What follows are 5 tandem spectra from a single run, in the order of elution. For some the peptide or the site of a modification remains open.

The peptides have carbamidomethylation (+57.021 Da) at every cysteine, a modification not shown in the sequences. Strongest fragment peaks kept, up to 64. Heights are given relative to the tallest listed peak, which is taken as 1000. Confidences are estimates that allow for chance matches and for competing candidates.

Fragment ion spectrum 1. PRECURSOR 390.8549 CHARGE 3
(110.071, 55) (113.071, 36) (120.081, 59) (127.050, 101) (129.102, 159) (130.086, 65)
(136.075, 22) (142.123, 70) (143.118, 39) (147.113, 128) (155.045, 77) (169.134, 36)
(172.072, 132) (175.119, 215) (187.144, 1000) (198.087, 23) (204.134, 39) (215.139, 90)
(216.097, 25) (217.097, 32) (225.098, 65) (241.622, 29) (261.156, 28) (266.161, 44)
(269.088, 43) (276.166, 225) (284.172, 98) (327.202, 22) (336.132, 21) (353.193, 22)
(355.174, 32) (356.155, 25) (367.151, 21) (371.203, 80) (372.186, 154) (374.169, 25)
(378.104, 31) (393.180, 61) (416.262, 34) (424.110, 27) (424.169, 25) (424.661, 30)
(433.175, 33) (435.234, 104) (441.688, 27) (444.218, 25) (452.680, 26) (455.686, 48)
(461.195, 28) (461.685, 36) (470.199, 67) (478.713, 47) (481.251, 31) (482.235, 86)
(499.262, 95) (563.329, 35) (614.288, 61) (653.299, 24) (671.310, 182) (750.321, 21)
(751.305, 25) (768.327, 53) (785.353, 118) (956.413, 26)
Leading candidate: TIGNNGDQSHK [secure, 99%]
PTMs: none
Error: +0.3 ppm
Backbone bonds with an ion: 8 of 10
Protein's organism: Homo sapiens
Neutral mass: 1169.543 Da
Explained peaks:
110.07: imm H
129.10: y1-H2O
130.09: y1-NH3
147.11: y1
172.07: int(GN)
187.14: a2
198.09: int(QS-H2O)
215.14: b2
216.10: int(QS)
225.10: int(SH)
241.62: y4-NH3++
266.16: y2-H2O
284.17: y2
353.19: y3-H2O
371.20: y3
393.18: y7++
441.69: y8-NH3++
470.20: y9-NH3++
478.71: y9++
481.25: y4-H2O
482.24: b5-H2O
499.26: y4
614.29: y5
653.30: y6-H2O
671.31: y6
768.33: y7-NH3
785.35: y7
956.41: y9

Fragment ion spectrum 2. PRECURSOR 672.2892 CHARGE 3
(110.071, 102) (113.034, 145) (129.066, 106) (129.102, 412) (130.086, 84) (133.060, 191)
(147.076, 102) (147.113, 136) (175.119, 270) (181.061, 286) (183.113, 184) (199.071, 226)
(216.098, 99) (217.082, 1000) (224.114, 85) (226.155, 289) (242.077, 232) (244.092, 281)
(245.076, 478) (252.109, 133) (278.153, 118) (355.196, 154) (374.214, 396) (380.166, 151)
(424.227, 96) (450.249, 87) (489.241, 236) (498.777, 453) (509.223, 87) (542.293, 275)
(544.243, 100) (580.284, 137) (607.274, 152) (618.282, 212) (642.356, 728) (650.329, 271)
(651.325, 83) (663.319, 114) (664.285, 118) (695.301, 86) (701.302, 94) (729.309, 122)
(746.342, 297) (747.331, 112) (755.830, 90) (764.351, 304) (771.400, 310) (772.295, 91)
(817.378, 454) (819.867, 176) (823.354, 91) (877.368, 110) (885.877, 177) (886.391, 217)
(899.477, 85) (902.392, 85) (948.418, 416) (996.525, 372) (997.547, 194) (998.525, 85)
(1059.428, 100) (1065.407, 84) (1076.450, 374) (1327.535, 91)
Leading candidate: DEN(deam)QSINHQMAQEDAQR [uncertain, 55%]; alternatively DENQ(deam)SINHQMAQEDAQR [uncertain, 40%]
Same sequence; the site is what is uncertain.
Protein's organism: Homo sapiens
Neutral mass: 2013.846 Da
Explained peaks, taking the likeliest candidate:
110.07: imm H
175.12: y1
217.08: a2
245.08: b2
374.21: y3
380.17: int(NHQ)
489.24: y4
607.27: y10++
618.28: y5
729.31: y6-NH3
746.34: y6
755.83: y13-NH3++
764.35: y13++
817.38: y7
819.87: y14-NH3++
948.42: y8

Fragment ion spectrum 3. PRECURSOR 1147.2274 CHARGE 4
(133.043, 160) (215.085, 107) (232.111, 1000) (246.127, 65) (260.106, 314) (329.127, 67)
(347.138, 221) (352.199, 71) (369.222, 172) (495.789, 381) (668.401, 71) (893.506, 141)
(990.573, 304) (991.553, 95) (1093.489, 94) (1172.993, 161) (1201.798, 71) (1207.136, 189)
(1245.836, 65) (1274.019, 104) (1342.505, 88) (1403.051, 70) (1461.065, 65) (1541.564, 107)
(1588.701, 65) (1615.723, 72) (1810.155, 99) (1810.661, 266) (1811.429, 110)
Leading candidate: CVSTNMCIPASFHCDEESDCPDRSDEFGCMPPQVVTPPR with an M+1 precursor [uncertain, 60%]; alternatively anything else [uncertain, 40%]
Neutral mass: 4584.880 Da (M+1 peak)
Explained peaks:
133.04: a1
232.11: a2
260.11: b2
329.13: b3-H2O
347.14: b3
352.20: y3-NH3
369.22: y3
495.79: y9++
990.57: y9
1541.56: b26-H2O++

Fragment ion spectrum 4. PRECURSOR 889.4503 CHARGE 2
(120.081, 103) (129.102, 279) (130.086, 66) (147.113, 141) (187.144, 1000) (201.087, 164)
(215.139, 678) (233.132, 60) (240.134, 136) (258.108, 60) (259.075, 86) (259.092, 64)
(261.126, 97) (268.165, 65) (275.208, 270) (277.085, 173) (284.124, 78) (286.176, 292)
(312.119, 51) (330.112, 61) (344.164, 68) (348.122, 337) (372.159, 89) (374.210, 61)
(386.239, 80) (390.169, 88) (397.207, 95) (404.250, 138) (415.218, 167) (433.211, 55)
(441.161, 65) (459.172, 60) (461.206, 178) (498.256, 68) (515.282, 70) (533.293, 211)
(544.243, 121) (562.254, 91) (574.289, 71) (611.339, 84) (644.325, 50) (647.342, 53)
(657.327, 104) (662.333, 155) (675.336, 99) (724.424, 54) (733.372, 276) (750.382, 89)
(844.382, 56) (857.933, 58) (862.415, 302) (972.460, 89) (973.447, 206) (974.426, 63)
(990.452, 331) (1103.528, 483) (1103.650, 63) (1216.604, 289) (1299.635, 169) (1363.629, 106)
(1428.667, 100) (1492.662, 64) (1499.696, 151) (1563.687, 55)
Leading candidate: TLAEM(ox)LLQEAEEEKK [secure, 99%]
PTMs: oxidation on M5
Error: +2.5 ppm
Backbone bonds with an ion: 12 of 14
Protein's organism: Homo sapiens
Neutral mass: 1776.886 Da
Explained peaks:
129.10: y1-H2O
130.09: y1-NH3
147.11: y1
187.14: a2
201.09: int(AE)
215.14: b2
233.13: int(M(ox)L-CO)
258.11: int(QE)
259.08: int(EM(ox)-H2O)
259.09: int(EE)
261.13: int(M(ox)L)
268.17: b3-H2O
275.21: y2
277.09: int(EM(ox))
286.18: b3
330.11: int(AEM(ox)-H2O)
348.12: int(AEM(ox))
372.16: int(EM(ox)L-H2O)
374.21: int(M(ox)LL)
386.24: y3-H2O
390.17: int(EM(ox)L)
397.21: b4-H2O
404.25: y3
415.22: b4
459.17: int(EAEE)
461.21: int(LAEM(ox))
498.26: b5-CH4SO
515.28: y4-H2O
533.29: y4
544.24: b5-H2O
562.25: b5
611.34: b6-CH4SO
644.33: y5-H2O
647.34: a6
657.33: b6-H2O
662.33: y5
675.34: b6
724.42: b7-CH4SO
733.37: y6
862.42: y7
972.46: y8-H2O
973.45: y8-NH3

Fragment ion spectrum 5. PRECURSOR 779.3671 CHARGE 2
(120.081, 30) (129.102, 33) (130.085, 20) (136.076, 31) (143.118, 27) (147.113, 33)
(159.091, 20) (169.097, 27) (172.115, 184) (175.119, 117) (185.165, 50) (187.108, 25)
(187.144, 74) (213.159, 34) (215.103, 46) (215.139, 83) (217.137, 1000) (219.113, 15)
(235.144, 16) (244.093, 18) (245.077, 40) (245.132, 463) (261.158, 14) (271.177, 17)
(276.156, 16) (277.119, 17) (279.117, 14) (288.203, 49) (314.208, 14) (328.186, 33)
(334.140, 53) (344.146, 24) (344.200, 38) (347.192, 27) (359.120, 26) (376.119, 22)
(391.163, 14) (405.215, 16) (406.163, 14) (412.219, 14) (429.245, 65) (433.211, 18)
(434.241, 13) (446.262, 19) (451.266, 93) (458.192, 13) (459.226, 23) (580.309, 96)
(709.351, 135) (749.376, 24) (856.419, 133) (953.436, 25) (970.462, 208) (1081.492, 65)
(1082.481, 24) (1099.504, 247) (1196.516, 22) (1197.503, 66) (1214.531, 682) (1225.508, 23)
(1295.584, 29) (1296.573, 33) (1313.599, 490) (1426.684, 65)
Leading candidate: MLVN(deam)ENFEEYLR [secure, 99%]
PTMs: deamidation on N4
Error: +1.0 ppm
Backbone bonds with an ion: 11 of 11
Protein's organism: Homo sapiens
Neutral mass: 1556.720 Da
Explained peaks:
120.08: imm F
136.08: imm Y
175.12: y1
185.17: int(LV-CO)
187.11: int(VN(deam)-CO)
213.16: int(LV)
215.10: int(VN(deam))
217.14: a2
244.09: int(EN)
245.08: int(N(deam)E)
245.13: b2
271.18: y2-NH3
277.12: int(FE)
288.20: y2
328.19: int(LVN(deam))
344.15: int(VN(deam)E)
344.20: b3
359.12: int(N(deam)EN)
391.16: int(ENF)
406.16: int(FEE)
434.24: y3-NH3
451.27: y3
459.23: b4
580.31: y4
709.35: y5
856.42: y6
953.44: y7-NH3
970.46: y7
1081.49: y8-H2O
1082.48: y8-NH3
1099.50: y8
1196.52: y9-H2O
1197.50: y9-NH3
1214.53: y9
1295.58: y10-H2O
1296.57: y10-NH3
1313.60: y10
1426.68: y11

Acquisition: Sampled organism(s): Homo sapiens. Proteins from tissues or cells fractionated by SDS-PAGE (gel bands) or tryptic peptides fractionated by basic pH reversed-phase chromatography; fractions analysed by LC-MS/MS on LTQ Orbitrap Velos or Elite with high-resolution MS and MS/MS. Sample details: clinical group: histologically normal; time: adult; material: ovary; extract: basic reversed-phase peptide fractionation; method: basic reversed-phase fractionation, LTQ Orbitrap Elite; fraction: 10. The peptides come from proteins digested with trypsin. Peptides were fragmented with HCD.